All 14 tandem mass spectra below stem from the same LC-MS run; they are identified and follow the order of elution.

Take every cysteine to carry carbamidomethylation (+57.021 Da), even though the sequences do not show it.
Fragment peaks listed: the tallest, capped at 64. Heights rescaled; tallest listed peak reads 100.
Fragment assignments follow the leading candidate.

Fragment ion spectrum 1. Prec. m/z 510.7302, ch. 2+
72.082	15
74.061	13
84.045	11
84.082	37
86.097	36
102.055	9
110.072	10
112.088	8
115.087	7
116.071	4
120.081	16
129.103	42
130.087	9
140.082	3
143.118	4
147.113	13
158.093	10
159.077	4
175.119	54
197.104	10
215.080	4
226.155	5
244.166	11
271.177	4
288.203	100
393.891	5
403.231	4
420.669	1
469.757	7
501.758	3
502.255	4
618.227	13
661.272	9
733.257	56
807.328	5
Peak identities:
y_1+: 175.12
y_2+: 288.20
y_3+: 403.23
y_6+: 807.33
b_5+: 618.23
b_6+: 733.26
y_1-NH3+: 158.09
y_2-NH3+: 271.18
b_2-NH3+: 197.10
immonium E-H2O: 84.05
immonium L/I: 86.10
immonium E: 102.06
immonium R-NH3: 112.09
Rank 1: GRCEDDLR - 0.95
Mods: only the fixed ones; Explained intensity: 59%; Cleavages seen: 4 of 7; Order taken from the database: G1-R2, C3-D5

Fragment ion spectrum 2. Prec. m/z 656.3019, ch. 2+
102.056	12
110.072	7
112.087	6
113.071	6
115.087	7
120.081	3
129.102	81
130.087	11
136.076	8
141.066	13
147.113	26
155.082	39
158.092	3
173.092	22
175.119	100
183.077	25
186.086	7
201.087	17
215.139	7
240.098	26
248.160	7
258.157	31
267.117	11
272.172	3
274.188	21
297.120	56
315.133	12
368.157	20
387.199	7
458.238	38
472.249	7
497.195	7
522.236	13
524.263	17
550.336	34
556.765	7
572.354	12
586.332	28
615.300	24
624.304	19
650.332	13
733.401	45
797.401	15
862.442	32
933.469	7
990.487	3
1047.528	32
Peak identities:
y_1+: 175.12
y_4+: 522.24
y_5+: 650.33
y_6+: 797.40
b_2+: 201.09
b_4+: 315.13
y_1-NH3+: 158.09
y_2-CH4SO+: 258.16
y_3-CH4SO+: 387.20
y_4-CH4SO+: 458.24
y_5-CH4SO+: 586.33
y_6-CH4SO+: 733.40
y_7-CH4SO+: 862.44
y_10-CH4SO+: 1047.53
b_2-H2O+: 183.08
b_3-H2O+: 240.10
b_4-H2O+: 297.12
b_5-H2O+: 368.16
b_6-H2O+: 497.20
a_1+: 102.06
a_2+: 173.09
precursor-CH4SO++: 624.30
int(AGG): 186.09
immonium R-NH3: 112.09
immonium F: 120.08
Rank 1: [Acetyl]-SAGGAEFKAEM[Oxidation]R - 0.99
Mods: acetylation on the N-terminus and oxidation on M11; Explained intensity: 62%; Cleavages seen: 6 of 11; Order taken from the database: S1-A2, A5-E6, A9-M11

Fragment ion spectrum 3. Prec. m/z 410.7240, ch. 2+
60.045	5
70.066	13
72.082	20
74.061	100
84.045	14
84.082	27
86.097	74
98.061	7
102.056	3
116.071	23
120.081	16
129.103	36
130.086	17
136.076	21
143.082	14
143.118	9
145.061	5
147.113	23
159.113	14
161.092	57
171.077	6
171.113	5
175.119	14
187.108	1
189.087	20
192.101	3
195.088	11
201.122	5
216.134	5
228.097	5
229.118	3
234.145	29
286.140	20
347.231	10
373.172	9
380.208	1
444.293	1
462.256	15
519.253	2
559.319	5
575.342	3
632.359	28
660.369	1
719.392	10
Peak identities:
y_1+: 147.11
y_2+: 234.15
y_3+: 347.23
y_4+: 462.26
y_5+: 575.34
y_6+: 632.36
y_7+: 719.39
b_2+: 189.09
y_1-H2O+: 129.10
y_1-NH3+: 130.09
y_2-H2O+: 216.13
b_2-H2O+: 171.08
b_3-H2O+: 228.10
a_1+: 74.06
a_2+: 161.09
int(GI-CO): 143.12
int(SG): 145.06
int(GI): 171.11
int(LS): 201.12
int(ID): 229.12
int(GID): 286.14
int(SGID): 373.17
immonium S: 60.05
immonium K-NH3: 84.08
immonium L/I: 86.10
Rank 1: TSGIDLSK - 0.99
Mods: none; Explained intensity: 74%; Cleavages seen: 7 of 7; Order taken from the database: none

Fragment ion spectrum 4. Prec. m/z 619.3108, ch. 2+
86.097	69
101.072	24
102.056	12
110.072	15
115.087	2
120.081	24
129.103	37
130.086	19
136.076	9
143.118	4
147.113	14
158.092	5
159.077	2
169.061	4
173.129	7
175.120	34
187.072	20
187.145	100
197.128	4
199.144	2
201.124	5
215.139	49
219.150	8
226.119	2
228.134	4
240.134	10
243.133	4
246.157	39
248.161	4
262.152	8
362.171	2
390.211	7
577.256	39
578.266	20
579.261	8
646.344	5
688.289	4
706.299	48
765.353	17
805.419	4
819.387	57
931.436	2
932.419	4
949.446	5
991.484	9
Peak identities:
y_1+: 175.12
y_2+: 262.15
y_3+: 390.21
y_7+: 805.42
y_9+: 991.48
b_3+: 362.17
y_1-NH3+: 158.09
a_2+: 219.15
immonium Q: 101.07
immonium F: 120.08
Rank 1: VFDAVQSTQSR - 0.90
Mods: none; Explained intensity: 16%; Cleavages seen: 6 of 10; Order taken from the database: V1-F2, V5-T8

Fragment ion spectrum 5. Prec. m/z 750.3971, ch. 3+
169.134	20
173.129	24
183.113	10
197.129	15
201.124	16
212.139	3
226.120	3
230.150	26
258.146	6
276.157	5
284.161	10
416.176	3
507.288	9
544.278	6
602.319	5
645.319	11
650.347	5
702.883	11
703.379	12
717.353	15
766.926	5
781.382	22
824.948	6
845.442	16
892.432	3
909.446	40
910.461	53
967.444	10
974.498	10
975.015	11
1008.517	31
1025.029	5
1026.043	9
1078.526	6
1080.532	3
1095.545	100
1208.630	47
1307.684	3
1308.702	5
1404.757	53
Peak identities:
y_2+: 276.16
y_6+: 781.38
y_7+: 909.45
y_8+: 1008.52
y_9+: 1095.55
y_10+: 1208.63
y_11+: 1307.68
y_12+: 1404.76
y_12++: 702.88
y_13++: 766.93
y_16++: 910.46
y_17++: 974.50
y_18++: 1025.03
b_2+: 201.12
b_6+: 602.32
b_7+: 717.35
b_8+: 845.44
y_2-H2O+: 258.15
y_7-NH3+: 892.43
y_9-NH3+: 1078.53
b_2-H2O+: 183.11
b_3-H2O+: 284.16
a_2+: 173.13
int(PV-CO): 169.13
int(PV): 197.13
int(TK-H2O): 212.14
int(TK): 230.15
int(KGDD): 416.18
y_12++ 13C: 703.38
Rank 1: VTTKGDDKPVISVQYRGEEK - 0.99
Mods: none; Explained intensity: 88%; Cleavages seen: 13 of 19; Order taken from the database: V1-T2, G5-D6, Y15-E18, E19-K20

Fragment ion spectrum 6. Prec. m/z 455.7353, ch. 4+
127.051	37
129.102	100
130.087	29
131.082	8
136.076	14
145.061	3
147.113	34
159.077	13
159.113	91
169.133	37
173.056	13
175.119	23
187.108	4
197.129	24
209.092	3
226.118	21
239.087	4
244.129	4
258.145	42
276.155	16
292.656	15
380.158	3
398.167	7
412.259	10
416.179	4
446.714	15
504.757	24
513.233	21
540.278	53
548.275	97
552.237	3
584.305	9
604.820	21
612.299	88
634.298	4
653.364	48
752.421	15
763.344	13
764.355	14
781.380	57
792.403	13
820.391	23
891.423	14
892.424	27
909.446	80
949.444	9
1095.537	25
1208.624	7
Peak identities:
y_1+: 147.11
y_2+: 276.16
y_6+: 781.38
y_7+: 909.45
y_8++: 504.76
y_9+: 1095.54
y_9++: 548.28
y_10+: 1208.62
y_10++: 604.82
b_2+: 173.06
b_4+: 416.18
b_5+: 513.23
b_6+: 612.30
y_1-H2O+: 129.10
y_1-NH3+: 130.09
y_2-H2O+: 258.15
y_6-NH3+: 764.36
y_7-H2O+: 891.42
y_7-NH3+: 892.42
y_7-NH3++: 446.71
b_4-H2O+: 398.17
a_2+: 145.06
a_6+: 584.31
int(SV-CO): 159.11
int(PV-CO): 169.13
int(SV): 187.11
int(PV): 197.13
int(DK): 244.13
immonium Y: 136.08
Rank 1: GDDKPVISVQYRGEEK - 0.99
Mods: none; Explained intensity: 74%; Cleavages seen: 10 of 15; Order taken from the database: G1-D2, D3-K4, Y11-E14

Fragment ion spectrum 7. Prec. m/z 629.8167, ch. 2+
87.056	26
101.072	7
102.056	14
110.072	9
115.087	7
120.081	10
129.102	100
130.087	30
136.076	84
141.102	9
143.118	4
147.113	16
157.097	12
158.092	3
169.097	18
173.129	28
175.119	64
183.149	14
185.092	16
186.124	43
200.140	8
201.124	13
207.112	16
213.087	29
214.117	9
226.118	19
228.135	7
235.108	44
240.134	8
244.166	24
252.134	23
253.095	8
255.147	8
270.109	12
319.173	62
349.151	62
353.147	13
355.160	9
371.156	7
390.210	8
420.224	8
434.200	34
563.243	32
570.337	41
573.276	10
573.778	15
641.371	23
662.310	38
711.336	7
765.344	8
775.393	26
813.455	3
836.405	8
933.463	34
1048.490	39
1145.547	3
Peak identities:
y_1+: 175.12
y_3+: 319.17
y_4+: 434.20
y_5+: 563.24
y_6+: 662.31
y_7+: 775.39
y_9+: 933.46
y_10+: 1048.49
y_11+: 1145.55
y_11++: 573.28
y_1-NH3+: 158.09
a_2+: 183.15
int(PDG): 270.11
int(PDGT): 371.16
immonium E: 102.06
Rank 1: LPDGTLVEDGSR - 0.99
Mods: none; Explained intensity: 32%; Cleavages seen: 9 of 11; Order taken from the database: G4-T5, G10-S11

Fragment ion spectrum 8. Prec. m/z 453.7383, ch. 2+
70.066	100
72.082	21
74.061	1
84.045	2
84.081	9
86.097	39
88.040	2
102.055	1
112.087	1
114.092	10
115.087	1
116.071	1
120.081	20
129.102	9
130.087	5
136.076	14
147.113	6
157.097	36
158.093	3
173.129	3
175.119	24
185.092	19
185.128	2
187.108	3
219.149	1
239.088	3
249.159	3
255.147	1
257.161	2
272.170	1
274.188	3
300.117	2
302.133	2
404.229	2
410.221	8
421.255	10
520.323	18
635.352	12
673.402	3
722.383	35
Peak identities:
y_1+: 175.12
y_2+: 274.19
y_3+: 421.26
y_4+: 520.32
y_5+: 635.35
y_6+: 722.38
y_7++: 410.22
b_2+: 185.09
y_1-NH3+: 158.09
y_2-NH3+: 257.16
y_3-NH3+: 404.23
a_2+: 157.10
int(PSD): 300.12
int(SDV): 302.13
immonium P: 70.07
immonium V: 72.08
immonium D: 88.04
immonium R-NH3: 112.09
immonium F: 120.08
Rank 1: SPSDVFVR - 0.99
Mods: none; Explained intensity: 73%; Cleavages seen: 7 of 7; Order taken from the database: none

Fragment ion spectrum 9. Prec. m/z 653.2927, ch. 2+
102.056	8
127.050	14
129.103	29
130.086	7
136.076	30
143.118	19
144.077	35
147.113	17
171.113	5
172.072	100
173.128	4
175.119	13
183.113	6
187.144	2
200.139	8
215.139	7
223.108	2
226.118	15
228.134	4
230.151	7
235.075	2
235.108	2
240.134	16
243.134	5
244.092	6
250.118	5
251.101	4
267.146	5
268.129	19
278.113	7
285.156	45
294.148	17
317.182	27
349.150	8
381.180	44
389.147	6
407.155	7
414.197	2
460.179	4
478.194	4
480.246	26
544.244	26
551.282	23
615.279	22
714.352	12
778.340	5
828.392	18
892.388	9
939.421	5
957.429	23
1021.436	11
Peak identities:
y_1+: 147.11
y_2+: 294.15
y_3+: 381.18
y_4+: 544.24
y_5+: 615.28
y_6+: 778.34
y_7+: 892.39
y_8+: 1021.44
b_2+: 172.07
b_3+: 285.16
b_4+: 414.20
y_1-H2O+: 129.10
y_1-NH3+: 130.09
y_2-CH4SO+: 230.15
y_3-CH4SO+: 317.18
y_4-CH4SO+: 480.25
y_5-CH4SO+: 551.28
y_7-CH4SO+: 828.39
y_8-CH4SO+: 957.43
b_3-H2O+: 267.15
b_3-NH3+: 268.13
a_2+: 144.08
int(GL-CO): 143.12
int(GL): 171.11
int(LE-CO): 215.14
int(YS-CO): 223.11
int(SM[Oxidation]): 235.08
int(YA): 235.11
int(LE): 243.13
int(EN): 244.09
int(NY-CO): 250.12
int(YS): 251.10
int(NY): 278.11
int(NYA): 349.15
int(ENY-H2O): 389.15
int(ENY): 407.16
int(ENYA): 478.19
immonium E: 102.06
immonium Y: 136.08
Rank 1: NGLENYAYSM[Oxidation]K - 0.99
Mods: oxidation on M10; Explained intensity: 86%; Cleavages seen: 9 of 10; Order taken from the database: N1-G2

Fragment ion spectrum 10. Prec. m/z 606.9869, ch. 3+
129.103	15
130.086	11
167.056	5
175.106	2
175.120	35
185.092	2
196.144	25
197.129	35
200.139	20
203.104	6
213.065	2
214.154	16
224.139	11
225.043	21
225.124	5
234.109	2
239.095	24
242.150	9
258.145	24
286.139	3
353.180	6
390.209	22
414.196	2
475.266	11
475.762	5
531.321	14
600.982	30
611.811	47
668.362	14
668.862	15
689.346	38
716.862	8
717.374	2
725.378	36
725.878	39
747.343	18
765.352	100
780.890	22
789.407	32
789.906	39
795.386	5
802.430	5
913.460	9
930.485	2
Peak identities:
y_1+: 175.12
y_4+: 531.32
y_7++: 475.27
y_10++: 611.81
y_11++: 668.36
y_12++: 725.38
y_13++: 789.41
b_2+: 242.15
y_12-NH3++: 716.86
y_13-NH3++: 780.89
b_2-H2O+: 224.14
b_2-NH3+: 225.12
b_3-NH3+: 353.18
a_2+: 214.15
precursor-H2O+++: 600.98
y_11++ 13C: 668.86
y_12++ 13C: 725.88
y_13++ 13C: 789.91
Rank 1: QLQNLGTDRFDEVKR - 0.99
Mods: none; Explained intensity: 49%; Cleavages seen: 7 of 14; Order taken from the database: Q1-L2, G6-D8, R9-D11, E12-K14

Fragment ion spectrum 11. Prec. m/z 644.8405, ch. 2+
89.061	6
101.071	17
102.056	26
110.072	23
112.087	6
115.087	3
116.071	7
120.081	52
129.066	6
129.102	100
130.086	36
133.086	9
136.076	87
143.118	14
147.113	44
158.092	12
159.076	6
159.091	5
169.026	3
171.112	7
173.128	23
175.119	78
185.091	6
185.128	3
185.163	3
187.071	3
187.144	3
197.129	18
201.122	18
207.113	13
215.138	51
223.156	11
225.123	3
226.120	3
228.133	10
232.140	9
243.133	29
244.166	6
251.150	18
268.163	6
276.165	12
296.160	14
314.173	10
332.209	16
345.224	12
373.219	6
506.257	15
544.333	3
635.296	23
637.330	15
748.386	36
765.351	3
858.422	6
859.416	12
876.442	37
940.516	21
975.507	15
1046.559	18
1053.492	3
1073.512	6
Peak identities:
y_1+: 175.12
y_2+: 276.17
y_4+: 506.26
y_5+: 635.30
y_6+: 748.39
y_7+: 876.44
y_8+: 975.51
y_9+: 1046.56
b_2+: 243.13
b_3+: 314.17
y_1-NH3+: 158.09
y_7-H2O+: 858.42
y_7-NH3+: 859.42
b_2-H2O+: 225.12
b_3-H2O+: 296.16
a_1+: 102.06
a_2+: 215.14
immonium Q: 101.07
immonium R-NH3: 112.09
Rank 1: ELAVQIETETR - 0.99
Mods: none; Explained intensity: 39%; Cleavages seen: 8 of 10; Order taken from the database: E1-L2, T8-E9

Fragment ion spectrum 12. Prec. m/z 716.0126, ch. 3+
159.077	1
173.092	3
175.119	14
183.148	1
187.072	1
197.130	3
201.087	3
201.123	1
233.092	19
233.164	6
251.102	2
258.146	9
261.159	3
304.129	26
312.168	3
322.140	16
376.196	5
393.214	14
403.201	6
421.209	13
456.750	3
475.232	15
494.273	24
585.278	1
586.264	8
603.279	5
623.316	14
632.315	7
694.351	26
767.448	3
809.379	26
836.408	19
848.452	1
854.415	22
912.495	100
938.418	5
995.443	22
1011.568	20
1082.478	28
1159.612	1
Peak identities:
y_1+: 175.12
y_4+: 494.27
y_5+: 623.32
y_6+: 694.35
y_7+: 809.38
y_8+: 938.42
y_9+: 995.44
y_10+: 1082.48
b_2+: 201.09
b_8+: 854.42
b_6-H2O+: 632.32
b_8-H2O+: 836.41
a_2+: 173.09
int(GE-CO): 159.08
int(GE): 187.07
int(LS): 201.12
int(LSG): 258.15
Rank 1: EAVVHNFGPLSGEDAEGYVR - 0.99
Mods: none; Explained intensity: 45%; Cleavages seen: 10 of 19; Order taken from the database: E1-A2, V3-G8, P9-L10, G17-V19

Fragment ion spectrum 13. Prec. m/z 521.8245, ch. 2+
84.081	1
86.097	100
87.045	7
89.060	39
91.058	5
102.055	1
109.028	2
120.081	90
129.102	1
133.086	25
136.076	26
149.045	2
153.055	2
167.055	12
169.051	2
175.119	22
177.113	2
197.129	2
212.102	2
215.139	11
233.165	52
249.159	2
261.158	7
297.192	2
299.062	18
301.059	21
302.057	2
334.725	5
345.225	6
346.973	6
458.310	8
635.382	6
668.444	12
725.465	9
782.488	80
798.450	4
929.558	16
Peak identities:
y_1+: 175.12
y_3+: 345.23
y_4+: 458.31
y_6+: 668.44
y_6++: 334.73
y_7+: 725.47
y_8+: 782.49
y_9+: 929.56
b_2+: 261.16
a_2+: 233.17
int(GGP): 212.10
immonium L/I: 86.10
immonium F: 120.08
Rank 1: LFGGPLLAVR - 0.99
Mods: none; Explained intensity: 67%; Cleavages seen: 7 of 9; Order taken from the database: P5-L6, A8-V9

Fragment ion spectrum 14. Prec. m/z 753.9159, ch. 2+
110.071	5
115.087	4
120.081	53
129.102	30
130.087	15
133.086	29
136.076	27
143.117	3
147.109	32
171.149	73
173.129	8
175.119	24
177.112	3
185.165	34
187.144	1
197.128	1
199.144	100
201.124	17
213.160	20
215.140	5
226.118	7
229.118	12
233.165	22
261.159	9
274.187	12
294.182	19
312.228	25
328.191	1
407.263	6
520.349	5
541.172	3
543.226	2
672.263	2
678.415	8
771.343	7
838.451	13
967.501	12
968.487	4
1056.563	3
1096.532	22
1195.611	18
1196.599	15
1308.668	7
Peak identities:
y_2+: 294.18
y_3+: 407.26
y_4+: 520.35
y_6+: 678.42
y_7+: 838.45
y_8+: 967.50
y_9+: 1096.53
y_10+: 1195.61
y_11+: 1308.67
b_2+: 199.14
b_3+: 312.23
y_1-H2O+: 129.10
y_1-NH3+: 130.09
a_2+: 171.15
int(VI-CO): 185.17
int(TL-CO): 187.14
int(TL-H2O): 197.13
int(VE-CO): 201.12
int(VI): 213.16
int(TL): 215.14
int(VE): 229.12
int(LF-CO): 233.17
int(LF): 261.16
immonium F: 120.08
Rank 1: VVIVEECGTLLFK - 0.99
Mods: only the fixed ones; Explained intensity: 73%; Cleavages seen: 9 of 12; Order taken from the database: G8-T9, F12-K13

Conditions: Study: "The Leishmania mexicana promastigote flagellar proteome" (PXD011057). This sample is of Leishmania mexicana MHOM/GT/2001/U1103 origin. Calcium shock and shearing, sucrose gradient centrifugation, 1% octylglucoside soluble/insoluble split; SDS-PAGE lanes cut into eight gel slices, TCEP/iodoacetamide, PNGase F deglycosylation, trypsin digestion, C18 desalting; Ultimate 3000 RSLCnano coupled to Q Exactive Orbitrap. Sample conditions: run type: fraction series; time: promastigote stage; material: deflagellated cell bodies; extract: detergent-soluble (1% octylglucoside supernatant); fraction: gel slice 3. Protein digestion was performed with trypsin. Instrument = Q Exactive.